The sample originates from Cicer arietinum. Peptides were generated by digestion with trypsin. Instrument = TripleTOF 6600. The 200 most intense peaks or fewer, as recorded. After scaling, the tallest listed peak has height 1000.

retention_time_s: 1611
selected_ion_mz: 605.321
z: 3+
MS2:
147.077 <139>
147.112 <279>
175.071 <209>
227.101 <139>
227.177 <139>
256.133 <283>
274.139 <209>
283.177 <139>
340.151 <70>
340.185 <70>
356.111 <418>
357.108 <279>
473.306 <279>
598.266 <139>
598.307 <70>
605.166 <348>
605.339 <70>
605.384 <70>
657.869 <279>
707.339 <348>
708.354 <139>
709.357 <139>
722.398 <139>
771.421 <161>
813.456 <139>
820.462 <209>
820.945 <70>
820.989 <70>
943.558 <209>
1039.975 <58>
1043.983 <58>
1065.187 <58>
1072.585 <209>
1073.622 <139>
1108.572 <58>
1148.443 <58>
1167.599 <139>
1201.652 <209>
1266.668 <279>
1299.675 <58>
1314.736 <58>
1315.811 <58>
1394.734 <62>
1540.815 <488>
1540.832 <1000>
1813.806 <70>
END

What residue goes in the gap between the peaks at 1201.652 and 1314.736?
The gap is 113.084, which matches leucine or isoleucine (L/I), residue mass 113.084.

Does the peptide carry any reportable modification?
No, none.

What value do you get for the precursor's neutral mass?
Evaluating 3 × (m/z − 1.00728) gives 1812.941 Da.

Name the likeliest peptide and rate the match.
SSVPEIEELNKDVVQK, probability 99%

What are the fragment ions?
147.08: a2 | 147.11: y1 | 175.07: b2 | 227.10: internal PE | 256.13: b3-H2O | 274.14: b3 | 340.19: internal PEI | 473.31: y4 | 657.87: y11 2+ | 722.40: y12 2+ | 813.46: y7-NH3 | 820.46: y14 2+ | 943.56: y8 | 1072.59: y9 | 1201.65: y10 | 1314.74: y11 | 1540.82: y13

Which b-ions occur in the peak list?
b2 and b3.

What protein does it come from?
acetyl-CoA carboxytransferase (LOC101514765, A0A1S2Z3T0), residues 638 to 653.

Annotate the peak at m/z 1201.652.
m/z: 1201.652 | Ion: y10 | Description: the last 10 residues (EELNKDVVQK), charge 1+

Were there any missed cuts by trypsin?
Cleavage did not occur after K11; the total is 1.